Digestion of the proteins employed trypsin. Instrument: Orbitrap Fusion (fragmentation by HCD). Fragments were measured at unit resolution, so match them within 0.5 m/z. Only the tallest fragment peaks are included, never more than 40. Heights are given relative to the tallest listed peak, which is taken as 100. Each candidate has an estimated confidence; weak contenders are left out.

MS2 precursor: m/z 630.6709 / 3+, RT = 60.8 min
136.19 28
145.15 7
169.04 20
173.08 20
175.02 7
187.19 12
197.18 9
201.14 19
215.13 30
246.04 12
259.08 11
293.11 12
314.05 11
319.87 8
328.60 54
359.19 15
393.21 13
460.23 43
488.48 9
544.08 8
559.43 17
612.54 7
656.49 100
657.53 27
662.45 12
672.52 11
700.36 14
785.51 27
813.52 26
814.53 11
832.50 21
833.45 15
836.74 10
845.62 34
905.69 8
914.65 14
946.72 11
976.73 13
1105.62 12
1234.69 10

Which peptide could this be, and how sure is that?
AETLREIYEEPVTLAR (prob. 99%)

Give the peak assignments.
immonium Y 136.19
a2 173.08
y1 175.02
b2 201.14
y6-H2O 2+ 319.87
y6 2+ 328.60
y3 359.19
y7 2+ 393.21
y4 460.23
y5 559.43
y6 656.49
y6 isotope 657.53
b6 700.36
y7 785.51
b7 813.52
b7 isotope 814.53
y14-H2O 2+ 836.74
y14 2+ 845.62
y8 914.65
b9 1105.62
b10 1234.69